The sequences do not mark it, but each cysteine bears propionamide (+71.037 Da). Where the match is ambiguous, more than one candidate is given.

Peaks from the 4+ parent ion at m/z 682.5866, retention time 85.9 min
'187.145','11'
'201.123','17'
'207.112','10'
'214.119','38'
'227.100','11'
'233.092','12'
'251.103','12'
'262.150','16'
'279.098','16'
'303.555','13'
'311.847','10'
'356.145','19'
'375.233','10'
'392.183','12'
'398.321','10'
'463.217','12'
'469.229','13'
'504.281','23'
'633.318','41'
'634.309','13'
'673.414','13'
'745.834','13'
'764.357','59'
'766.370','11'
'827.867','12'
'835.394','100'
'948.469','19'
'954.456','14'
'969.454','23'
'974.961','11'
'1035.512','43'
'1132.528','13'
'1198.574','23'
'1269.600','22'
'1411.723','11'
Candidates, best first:
* NVPEELSGAGLDYLAYSIAMEEISR, confident, 99%
Modifications: none; Elemental formula: C119H187N29O42S; Monoisotopic mass: 2726.3109 Da; Precursor mass error: +2.3 ppm; Intensity explained: 76%; Bonds covered: 12 of 24; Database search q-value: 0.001; Source protein: Short-chain specific acyl-CoA dehydrogenase, mitochondrial (ACADS, Q3ZBF6); Position in protein: 83-107; Taxon: Bos taurus; Observed mass: 2726.317 Da; Termini: one end was not made by the enzyme; Order taken from the database: N1-V2, P3-G10, L11-L14, S24-R25
Fragment assignments: 262.15 is y2; 375.23 is y3; 504.28 is y4; 633.32 is y5; 764.36 is y6; 835.39 is y7; 948.47 is y8; 1035.51 is y9; 1198.57 is y10; 1269.60 is y11; 214.12 is b2; 954.46 is b10; 201.12 is int. LS; 227.10 is int. PE; 233.09 is int. YS-H2O; 251.10 is int. YS; 279.10 is int. DY; 356.15 is int. PEE; 392.18 is int. LDY; 463.22 is int. DYLA; 469.23 is int. PEEL

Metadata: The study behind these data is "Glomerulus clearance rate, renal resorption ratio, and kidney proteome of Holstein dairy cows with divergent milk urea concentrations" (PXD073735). organism=Bos taurus. The sample: strain: German Holstein; material: kidney cortex and medulla; medium: total mixed ration, 15% crude protein. Proteins were cut into peptides with trypsin. Acquired on Q Exactive HF.